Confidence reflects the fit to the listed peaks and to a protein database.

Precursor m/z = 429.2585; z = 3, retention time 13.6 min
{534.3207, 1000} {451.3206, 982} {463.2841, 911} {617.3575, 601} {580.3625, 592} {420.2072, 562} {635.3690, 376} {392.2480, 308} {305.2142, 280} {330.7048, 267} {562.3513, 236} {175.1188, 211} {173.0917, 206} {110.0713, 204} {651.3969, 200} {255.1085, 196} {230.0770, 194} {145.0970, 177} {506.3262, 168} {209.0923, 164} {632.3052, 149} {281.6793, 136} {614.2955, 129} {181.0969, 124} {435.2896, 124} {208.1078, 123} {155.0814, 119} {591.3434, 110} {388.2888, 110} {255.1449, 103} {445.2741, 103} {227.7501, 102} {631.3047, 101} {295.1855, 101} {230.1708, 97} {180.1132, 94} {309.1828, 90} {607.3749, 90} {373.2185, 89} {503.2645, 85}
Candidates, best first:
- (+304.21)-SAATAEK(+304.21) | confident
Precursor error: +0.2 ppm
Share of listed intensity explained: 66%
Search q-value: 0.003
Order not fixed by the main ion series: none
Peak annotations: 451.32 (y1), 580.36 (y2), 651.40 (y3), 392.25 (b1), 463.28 (b2), 534.32 (b3), 635.37 (b4), 562.35 (y2-H2O), 281.68 (y2-H2O 2+), 445.27 (b2-H2O), 617.36 (b4-H2O), 435.29 (a2), 506.33 (a3), 607.37 (a4), 145.10 (int(AT-CO)), 155.08 (int(AT-H2O)), 173.09 (int(AT)), 305.21 (whole tag)

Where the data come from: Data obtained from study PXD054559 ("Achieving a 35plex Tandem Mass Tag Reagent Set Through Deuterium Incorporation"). This one is from Homo sapiens. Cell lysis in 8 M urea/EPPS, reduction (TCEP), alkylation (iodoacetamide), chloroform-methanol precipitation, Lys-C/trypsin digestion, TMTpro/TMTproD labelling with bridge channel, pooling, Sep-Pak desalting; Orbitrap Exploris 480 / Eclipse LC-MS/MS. Conditions of this sample: material: cells. Protease used: trypsin. Fragmentation: HCD.